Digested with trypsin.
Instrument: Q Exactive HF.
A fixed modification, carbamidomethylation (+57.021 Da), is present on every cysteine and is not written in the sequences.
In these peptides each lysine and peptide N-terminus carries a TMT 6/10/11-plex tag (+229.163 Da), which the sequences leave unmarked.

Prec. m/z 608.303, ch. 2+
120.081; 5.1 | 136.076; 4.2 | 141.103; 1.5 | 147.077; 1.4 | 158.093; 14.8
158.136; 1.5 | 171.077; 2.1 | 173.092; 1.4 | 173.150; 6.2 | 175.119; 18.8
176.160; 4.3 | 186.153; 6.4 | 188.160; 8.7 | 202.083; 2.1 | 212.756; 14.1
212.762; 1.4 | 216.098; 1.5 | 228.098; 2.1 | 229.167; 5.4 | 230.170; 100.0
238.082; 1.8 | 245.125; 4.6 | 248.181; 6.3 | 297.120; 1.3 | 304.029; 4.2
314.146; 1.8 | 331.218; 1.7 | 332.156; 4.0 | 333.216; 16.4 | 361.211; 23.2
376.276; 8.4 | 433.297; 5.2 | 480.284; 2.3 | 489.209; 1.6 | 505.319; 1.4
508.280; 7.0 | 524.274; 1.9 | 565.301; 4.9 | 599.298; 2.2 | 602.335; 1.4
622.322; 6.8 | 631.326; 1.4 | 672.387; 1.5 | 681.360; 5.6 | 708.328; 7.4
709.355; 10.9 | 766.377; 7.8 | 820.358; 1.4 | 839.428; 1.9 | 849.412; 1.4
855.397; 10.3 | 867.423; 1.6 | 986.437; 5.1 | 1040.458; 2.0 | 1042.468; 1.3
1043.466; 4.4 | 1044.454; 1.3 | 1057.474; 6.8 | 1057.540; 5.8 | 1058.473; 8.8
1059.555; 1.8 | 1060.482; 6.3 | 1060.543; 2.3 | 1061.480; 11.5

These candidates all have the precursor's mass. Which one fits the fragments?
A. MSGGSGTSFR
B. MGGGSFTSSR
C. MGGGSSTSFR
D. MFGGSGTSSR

Result: D, MFGGSGTSSR.

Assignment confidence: high, 99%
Annotated peaks:
230.170: whole tag
361.211: b1
175.119: y1
333.216: a1
158.093: y1-NH3
709.355: b5
855.397: y9
766.377: b6
708.328: y8
508.280: b2
622.322: b4
681.360: a5
120.081: immonium F
565.301: b3
245.125: y2-NH3
332.156: y3-NH3
480.284: a2
599.298: parent-H2O 2+
202.083: int GGS
839.428: a7
867.423: b7
849.412: b7-H2O